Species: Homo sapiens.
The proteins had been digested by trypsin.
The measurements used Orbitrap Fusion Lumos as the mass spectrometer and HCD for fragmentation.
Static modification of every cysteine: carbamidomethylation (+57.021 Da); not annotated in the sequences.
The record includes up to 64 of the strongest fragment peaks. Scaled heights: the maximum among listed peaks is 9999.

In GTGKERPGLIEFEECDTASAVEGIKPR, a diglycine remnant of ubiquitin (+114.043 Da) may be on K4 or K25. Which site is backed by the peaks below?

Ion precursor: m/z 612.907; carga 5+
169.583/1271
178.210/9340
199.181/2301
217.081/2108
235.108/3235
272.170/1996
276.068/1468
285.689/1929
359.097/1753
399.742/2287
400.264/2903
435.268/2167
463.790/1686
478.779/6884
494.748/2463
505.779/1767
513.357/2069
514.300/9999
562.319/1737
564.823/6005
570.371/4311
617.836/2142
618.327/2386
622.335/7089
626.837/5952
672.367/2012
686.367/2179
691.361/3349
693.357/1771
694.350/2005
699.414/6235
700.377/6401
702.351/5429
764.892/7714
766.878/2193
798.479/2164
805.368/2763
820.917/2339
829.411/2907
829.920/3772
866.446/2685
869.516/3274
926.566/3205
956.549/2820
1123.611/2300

K4, not K25, is consistent with y9²⁺ at 478.779, y12²⁺ at 622.335 and b13²⁺ at 764.892. The modified site is K4, giving GTGK(gg)ERPGLIEFEECDTASAVEGIKPR.

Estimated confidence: 99%
Peak identities:
mz,ion
272.170,y2 +PR
400.264,y3 +K
513.357,y4 +I
570.371,y5 +G
285.689,y5²⁺
699.414,y6 +E
798.479,y7 +V
399.742,y7²⁺
869.516,y8 +A
435.268,y8²⁺
956.549,y9 +S
478.779,y9²⁺
514.300,y10²⁺ +A
564.823,y11²⁺ +T
622.335,y12²⁺ +D
702.351,y13²⁺ +C
766.878,y14²⁺ +E
505.779,b9²⁺
1123.611,b10 +I
562.319,b10²⁺
626.837,b11²⁺ +E
700.377,b12²⁺ +F
764.892,b13²⁺ +E
829.411,b14²⁺ +E
693.357,y13-H2O²⁺
617.836,b11-H2O²⁺
618.327,b11-NH3²⁺
691.361,b12-H2O²⁺
217.081,internal DT